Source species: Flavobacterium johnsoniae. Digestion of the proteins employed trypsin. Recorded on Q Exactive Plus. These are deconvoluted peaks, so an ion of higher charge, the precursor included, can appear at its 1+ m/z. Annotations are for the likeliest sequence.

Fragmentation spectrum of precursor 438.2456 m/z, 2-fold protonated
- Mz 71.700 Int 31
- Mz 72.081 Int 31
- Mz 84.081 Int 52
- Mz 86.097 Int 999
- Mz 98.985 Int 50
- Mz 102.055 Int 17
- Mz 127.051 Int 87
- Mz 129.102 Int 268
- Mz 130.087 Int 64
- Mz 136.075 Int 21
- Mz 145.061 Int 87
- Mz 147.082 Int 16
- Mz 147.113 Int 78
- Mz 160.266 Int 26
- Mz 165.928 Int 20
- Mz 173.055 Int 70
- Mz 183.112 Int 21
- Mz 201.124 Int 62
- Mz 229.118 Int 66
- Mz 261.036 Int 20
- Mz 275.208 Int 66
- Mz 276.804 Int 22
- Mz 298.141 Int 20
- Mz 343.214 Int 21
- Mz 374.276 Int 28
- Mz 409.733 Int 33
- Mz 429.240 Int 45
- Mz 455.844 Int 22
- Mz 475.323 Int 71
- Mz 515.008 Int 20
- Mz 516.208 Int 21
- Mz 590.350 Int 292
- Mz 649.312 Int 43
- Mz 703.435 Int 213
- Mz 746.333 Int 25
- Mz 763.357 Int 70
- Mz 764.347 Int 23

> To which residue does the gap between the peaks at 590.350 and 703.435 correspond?
Spacing 113.085 -> leucine or isoleucine (L/I), residue mass 113.084.

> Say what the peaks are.
147.113 y1 | 275.208 y2 | 374.276 y3 | 475.323 y4 | 590.350 y5 | 703.435 y6 | 409.733 y7²⁺ | 173.055 b2 | 129.102 y1-H2O | 130.087 y1-NH3 | 343.214 y6-H2O²⁺ | 145.061 a2 | 429.240 prec-H2O²⁺ | 183.112 internal-TV-H2O | 201.124 internal-TV | 229.118 internal-DI | 72.081 imm V | 84.081 imm K-NH3 | 86.097 imm L/I

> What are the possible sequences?
1. GDIDTVKK: 0.99